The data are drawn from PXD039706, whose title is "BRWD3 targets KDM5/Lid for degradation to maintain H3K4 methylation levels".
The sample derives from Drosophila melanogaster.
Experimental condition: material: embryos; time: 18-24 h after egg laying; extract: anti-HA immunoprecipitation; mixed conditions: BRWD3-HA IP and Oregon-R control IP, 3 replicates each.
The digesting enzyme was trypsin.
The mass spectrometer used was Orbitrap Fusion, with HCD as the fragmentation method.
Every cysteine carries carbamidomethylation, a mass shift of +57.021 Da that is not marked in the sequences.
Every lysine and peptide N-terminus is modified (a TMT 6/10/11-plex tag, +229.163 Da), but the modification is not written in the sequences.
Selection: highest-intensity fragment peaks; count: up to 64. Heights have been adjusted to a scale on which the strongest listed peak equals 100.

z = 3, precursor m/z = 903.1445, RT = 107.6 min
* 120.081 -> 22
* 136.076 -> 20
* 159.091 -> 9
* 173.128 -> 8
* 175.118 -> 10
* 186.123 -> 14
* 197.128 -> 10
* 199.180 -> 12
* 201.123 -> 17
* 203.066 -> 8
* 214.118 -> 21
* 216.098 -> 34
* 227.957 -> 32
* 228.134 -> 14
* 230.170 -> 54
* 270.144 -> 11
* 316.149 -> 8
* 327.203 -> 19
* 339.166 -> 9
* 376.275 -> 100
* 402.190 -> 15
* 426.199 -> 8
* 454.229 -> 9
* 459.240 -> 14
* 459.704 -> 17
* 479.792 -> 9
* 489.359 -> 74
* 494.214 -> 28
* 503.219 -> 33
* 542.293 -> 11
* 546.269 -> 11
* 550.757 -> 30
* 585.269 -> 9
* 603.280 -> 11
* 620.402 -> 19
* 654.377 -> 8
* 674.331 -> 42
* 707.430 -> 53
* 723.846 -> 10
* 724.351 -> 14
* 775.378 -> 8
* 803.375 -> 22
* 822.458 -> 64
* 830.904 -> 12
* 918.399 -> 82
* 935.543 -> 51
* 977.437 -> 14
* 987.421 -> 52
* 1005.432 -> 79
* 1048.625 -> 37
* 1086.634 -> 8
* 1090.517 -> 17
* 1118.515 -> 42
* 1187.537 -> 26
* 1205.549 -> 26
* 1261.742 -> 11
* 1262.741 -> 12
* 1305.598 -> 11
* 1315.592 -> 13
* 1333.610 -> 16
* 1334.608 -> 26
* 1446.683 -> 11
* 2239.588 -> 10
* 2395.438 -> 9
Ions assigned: 376.28 = y1 +K; 489.36 = y2 +I; 620.40 = y3 +M; 707.43 = y4 +S; 822.46 = y5 +D; 935.54 = y6 +I; 1048.63 = y7 +L; 1261.74 = y9 +NV; 459.24 = b2 +DN; 546.27 = b3 +S; 674.33 = b4 +Q; 803.38 = b5 +E; 918.40 = b6 +D; 1005.43 = b7 +S; 1118.52 = b8 +L; 1205.55 = b9 +S; 1333.61 = b10 +Q; 1446.68 = b11 +I; 987.42 = b7-H2O; 1187.54 = b9-H2O; 1315.59 = b10-H2O; 775.38 = a5; 977.44 = a7; 1090.52 = a8; 173.13 = internal SL-CO; 186.12 = internal NV-CO; 201.12 = internal SL; 203.07 = internal DS; 214.12 = internal NV; 216.10 = internal SQ; 228.13 = internal IN; 316.15 = internal DSL; 327.20 = internal INV; 230.17 = whole tag; 1262.74 = y9 M+1
Putative peptide: DNSQEDSLSQINVLIDSMIK 0.99
Modified residues: only the fixed ones | Matched intensity: 72% | Cleavages seen: 17 of 19 | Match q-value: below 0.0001